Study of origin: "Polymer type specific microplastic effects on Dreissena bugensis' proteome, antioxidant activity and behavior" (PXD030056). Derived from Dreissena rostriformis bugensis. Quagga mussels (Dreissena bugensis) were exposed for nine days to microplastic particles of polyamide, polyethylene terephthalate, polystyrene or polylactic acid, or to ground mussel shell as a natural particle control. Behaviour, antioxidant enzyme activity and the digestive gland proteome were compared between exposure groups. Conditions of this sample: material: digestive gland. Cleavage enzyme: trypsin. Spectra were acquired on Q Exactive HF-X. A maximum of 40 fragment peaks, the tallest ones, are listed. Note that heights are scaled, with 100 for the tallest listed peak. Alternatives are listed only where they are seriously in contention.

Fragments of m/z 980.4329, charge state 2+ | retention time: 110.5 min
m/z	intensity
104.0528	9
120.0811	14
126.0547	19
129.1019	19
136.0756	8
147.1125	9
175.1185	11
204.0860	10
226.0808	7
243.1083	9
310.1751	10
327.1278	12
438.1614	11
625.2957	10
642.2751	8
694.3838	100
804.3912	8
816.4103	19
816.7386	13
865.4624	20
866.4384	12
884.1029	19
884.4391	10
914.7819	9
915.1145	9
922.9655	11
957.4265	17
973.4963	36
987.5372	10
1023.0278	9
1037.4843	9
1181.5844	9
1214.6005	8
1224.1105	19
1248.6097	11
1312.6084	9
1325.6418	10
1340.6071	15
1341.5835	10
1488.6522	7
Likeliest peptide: QNTEFTDEELQEWYK
Estimated confidence: probable
Elemental formula: C87H122N20O32
Theoretical neutral mass: 1958.8534 Da
Precursor error: -1.1 ppm
Bonds covered: 6 of 14
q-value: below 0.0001
Residues the ladder does not order: Q1-N2, T3-F5, T6-E9, L10-Q11, E12-W13
Peak identities:
120.08	imm. F
129.10	y1-H2O
136.08	imm. Y
147.11	y1
226.08	b2-NH3
243.11	b2
310.18	y2
327.13	b3-NH3
625.30	y4
866.44	y6
1340.61	y10